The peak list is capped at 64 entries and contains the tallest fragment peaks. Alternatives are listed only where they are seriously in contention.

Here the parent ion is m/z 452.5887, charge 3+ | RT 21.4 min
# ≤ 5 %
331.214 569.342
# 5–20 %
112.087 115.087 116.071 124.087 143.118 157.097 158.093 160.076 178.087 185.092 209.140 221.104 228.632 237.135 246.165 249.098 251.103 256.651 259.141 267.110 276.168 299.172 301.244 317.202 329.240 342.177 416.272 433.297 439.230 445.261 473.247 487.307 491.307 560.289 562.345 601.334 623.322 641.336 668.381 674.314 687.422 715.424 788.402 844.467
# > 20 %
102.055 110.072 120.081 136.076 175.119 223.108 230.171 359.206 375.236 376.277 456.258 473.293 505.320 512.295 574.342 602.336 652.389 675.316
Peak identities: 102.055 imm(E), 110.072 imm(H), 112.087 imm(R-NH3), 158.093 y1-NH3, 175.119 y1, 230.171 intact tag, 256.651 y4++, 259.141 y2-NH3, 276.168 y2, 301.244 a1, 329.240 b1, 375.236 y3, 416.272 b2, 473.293 b3, 512.295 y4, 574.342 a4, 602.336 b4, 623.322 y5-H2O, 641.336 y5, 687.422 a5, 715.424 b5, 844.467 b6
Hits:
* (tmt)-VSGELEHVTR [0.99]
Modifications: a TMT 6/10/11-plex tag on the N-terminus
Matched intensity: 46%
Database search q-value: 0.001
Observed mass: 1354.744 Da
Peptide ends: one end was not made by the enzyme

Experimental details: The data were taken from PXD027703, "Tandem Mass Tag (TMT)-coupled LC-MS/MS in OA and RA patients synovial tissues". Species sampled: Homo sapiens. Experimental condition: run type: fraction series; material: synovial tissue; mixed groups: rheumatoid arthritis pools and osteoarthritis pools; extract: high pH reversed-phase peptide fraction. Proteins were subjected to digestion with trypsin. Instrument used: Q Exactive. Fragmentation used: HCD.